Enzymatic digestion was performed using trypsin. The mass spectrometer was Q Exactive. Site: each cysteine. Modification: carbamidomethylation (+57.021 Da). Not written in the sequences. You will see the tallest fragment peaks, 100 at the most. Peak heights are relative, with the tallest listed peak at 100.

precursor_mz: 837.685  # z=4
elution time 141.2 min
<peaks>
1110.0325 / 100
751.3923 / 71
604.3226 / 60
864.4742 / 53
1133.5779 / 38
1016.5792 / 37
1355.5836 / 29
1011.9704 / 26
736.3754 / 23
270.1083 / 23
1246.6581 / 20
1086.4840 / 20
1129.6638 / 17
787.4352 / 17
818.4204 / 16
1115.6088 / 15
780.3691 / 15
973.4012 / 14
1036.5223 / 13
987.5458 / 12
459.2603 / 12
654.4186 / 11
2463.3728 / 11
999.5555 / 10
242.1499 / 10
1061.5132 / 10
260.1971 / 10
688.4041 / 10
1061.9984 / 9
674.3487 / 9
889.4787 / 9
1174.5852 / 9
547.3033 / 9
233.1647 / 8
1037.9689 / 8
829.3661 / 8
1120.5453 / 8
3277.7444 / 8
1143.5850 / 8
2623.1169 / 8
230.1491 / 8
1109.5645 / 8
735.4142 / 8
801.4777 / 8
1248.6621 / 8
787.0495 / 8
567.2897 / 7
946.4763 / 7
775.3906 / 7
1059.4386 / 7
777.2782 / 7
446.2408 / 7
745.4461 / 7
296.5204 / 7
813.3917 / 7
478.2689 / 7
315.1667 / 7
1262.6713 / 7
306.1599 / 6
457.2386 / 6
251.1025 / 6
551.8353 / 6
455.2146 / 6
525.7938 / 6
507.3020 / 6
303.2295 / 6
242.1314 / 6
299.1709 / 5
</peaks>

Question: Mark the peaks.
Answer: 306.1599: y2; 547.3033: y4; 604.3226: y5; 751.3923: y6; 864.4742: y7; 1036.5223: y9; 1133.5779: y10; 567.2897: y10(2+); 1246.6581: y11; 1011.9704: y17(2+); 1061.5132: y18(2+); 1110.0325: y19(2+); 654.4186: b6; 801.4777: b7; 1016.5792: b9; 1129.6638: b10; 999.5555: b9-NH3; 230.1491: int TK; 242.1499: int QL; 270.1083: int PGD; 299.1709: int GQL; 446.2408: int LFGQ; 459.2603: int PTLF; 674.3487: int PTLFTN

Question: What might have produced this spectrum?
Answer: LTKPTLFTNLPVTCEDRDLPGDLFGQLMR 99%